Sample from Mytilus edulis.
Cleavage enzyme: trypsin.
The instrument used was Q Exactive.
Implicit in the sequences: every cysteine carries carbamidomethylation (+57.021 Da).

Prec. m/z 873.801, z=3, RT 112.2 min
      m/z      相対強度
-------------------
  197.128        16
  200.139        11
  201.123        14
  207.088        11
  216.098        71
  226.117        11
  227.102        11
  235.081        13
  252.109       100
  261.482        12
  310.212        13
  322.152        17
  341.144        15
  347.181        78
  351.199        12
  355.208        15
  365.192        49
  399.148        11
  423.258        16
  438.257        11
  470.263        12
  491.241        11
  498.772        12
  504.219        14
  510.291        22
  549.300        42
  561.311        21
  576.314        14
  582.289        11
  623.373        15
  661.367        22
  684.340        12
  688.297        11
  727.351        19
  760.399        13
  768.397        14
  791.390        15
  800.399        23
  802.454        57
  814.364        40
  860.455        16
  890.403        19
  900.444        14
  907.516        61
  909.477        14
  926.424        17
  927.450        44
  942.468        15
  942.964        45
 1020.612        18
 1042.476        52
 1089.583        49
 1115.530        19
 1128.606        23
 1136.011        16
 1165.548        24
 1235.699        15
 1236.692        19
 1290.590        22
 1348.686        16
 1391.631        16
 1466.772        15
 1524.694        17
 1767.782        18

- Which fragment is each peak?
  423.258 [y3 +YLK], 510.291 [y4 +S], 623.373 [y5 +L], 907.516 [y8 +GNI], 1020.612 [y9 +L], 1235.699 [y11 +SQ], 909.477 [y17++], 252.109 [b2 +HN], 365.192 [b3 +L], 561.311 [b5 +PV], 802.454 [b7 +LQ], 470.263 [b8++ +H], 498.772 [b9++ +G], 800.399 [b15++], 942.468 [b18++ +LGN], 760.399 [y14-NH3++], 235.081 [b2-NH3], 347.181 [b3-H2O], 684.340 [b13-NH3++], 727.351 [b14-H2O++], 791.390 [b15-H2O++], 197.128 [internal PV], 201.123 [internal LS], 216.098 [internal SQ], 310.212 [internal LPV], 1236.692 [y11 isotope]

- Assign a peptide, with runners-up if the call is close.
  HNLPVLQHGSATESQLGNILSYLK, probability 0.99

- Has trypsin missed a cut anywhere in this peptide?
  Count: 0.

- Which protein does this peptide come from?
  MTX (MEDL_23871, A0A8S3RNG1), residues 56 to 79.

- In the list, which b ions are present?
  b2, b3, b5, b7, b8, b9, b15 and b18.

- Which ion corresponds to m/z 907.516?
  The signal at m/z 907.516 is annotated y8: the last 8 residues (GNILSYLK), charge 1+.